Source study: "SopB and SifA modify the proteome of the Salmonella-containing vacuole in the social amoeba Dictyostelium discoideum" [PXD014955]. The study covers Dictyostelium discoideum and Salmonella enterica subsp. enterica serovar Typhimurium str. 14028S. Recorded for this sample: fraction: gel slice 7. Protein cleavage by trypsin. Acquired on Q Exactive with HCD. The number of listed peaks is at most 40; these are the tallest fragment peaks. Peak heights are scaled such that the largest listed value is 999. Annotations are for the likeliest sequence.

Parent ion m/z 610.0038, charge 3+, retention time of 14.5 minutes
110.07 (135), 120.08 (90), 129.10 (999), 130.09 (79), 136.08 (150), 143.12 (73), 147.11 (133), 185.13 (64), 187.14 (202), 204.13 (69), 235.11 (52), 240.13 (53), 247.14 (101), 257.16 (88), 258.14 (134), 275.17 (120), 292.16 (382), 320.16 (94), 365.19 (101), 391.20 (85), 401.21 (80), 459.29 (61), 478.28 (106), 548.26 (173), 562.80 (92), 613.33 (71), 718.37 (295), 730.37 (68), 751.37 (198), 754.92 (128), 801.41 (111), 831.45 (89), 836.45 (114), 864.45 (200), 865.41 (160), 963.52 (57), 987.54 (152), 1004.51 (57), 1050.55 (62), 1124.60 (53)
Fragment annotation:
- 147.11: y1 +K
- 275.17: y2 +Q
- 459.29: y4 +AI
- 718.37: y7 +SGD
- 831.45: y8 +L
- 987.54: y10 +GV
- 1124.60: y11 +H
- 562.80: y11(2+)
- 613.33: y12(2+) +T
- 754.92: y15(2+) +ALV
- 836.45: y16(2+) +Y
- 320.16: b2 +[+57.0215]-VY
- 391.20: b3 +A
- 130.09: y1-NH3
- 257.16: y2-H2O
- 258.14: y2-NH3
- 129.10: a1
- 292.16: a2
- 185.13: internal AL
- 235.11: internal YA
- 110.07: imm H
- 136.08: imm Y
Shortlist:
- [+57.0215]-VYALVTHGVLSGDAIQK, high
Modified residues: carbamidomethylation on the N-terminus
Chemical formula: C82H134N22O25
Calculated monoisotopic mass: 1826.9890 Da
Matched intensity: 65%
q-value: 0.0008
Protein match: Ribose-phosphate pyrophosphokinase A (prsA, Q54PA9)
Organism: Dictyostelium discoideum
Observed mass: 1826.990 Da
Residues whose order the peaks leave open: L4-V5, G8-V9, S11-D13, A14-I15